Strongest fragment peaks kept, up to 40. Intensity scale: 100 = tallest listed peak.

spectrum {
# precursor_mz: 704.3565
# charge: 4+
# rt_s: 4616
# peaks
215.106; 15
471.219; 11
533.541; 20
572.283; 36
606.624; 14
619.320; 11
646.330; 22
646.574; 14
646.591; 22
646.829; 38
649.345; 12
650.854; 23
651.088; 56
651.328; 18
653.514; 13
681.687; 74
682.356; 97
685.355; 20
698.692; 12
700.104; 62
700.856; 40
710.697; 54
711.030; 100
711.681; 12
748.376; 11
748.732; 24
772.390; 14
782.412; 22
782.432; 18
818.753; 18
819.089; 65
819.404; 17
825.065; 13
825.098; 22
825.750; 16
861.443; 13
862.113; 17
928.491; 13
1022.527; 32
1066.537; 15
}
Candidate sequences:
#1 DVQQTLSPGDELYKIIQQWPHYR (confidence 0.90)
PTMs: none
Molecular formula: C128H192N34O38
Error: -6.0 ppm
Bond coverage: 6 of 22
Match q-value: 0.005
Order not fixed by the main ion series: D1-V2, T5-L6, G9-W19, P20-R23
Fragment assignments: 572.283 is y4; 649.345 is y15³⁺; 681.687 is y16³⁺; 710.697 is y17³⁺; 215.106 is b2; 471.219 is b4; 685.355 is b6; 772.390 is b7; 700.104 is precursor-NH3⁴⁺; 711.030 is y17³⁺ M+1

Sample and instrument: The sample under study is from Bos taurus. The study examines the gut microbiome of a herd of rewilded cattle foraging on forest plants, grasses and seaweeds, using metagenomics, metaproteomics and plant DNA sequencing. Faecal samples from one collection period were analysed by metaproteomics to see which forages are digested and how microbial functions look. For digestion, trypsin was used. The experiment used timsTOF Pro as its mass spectrometer.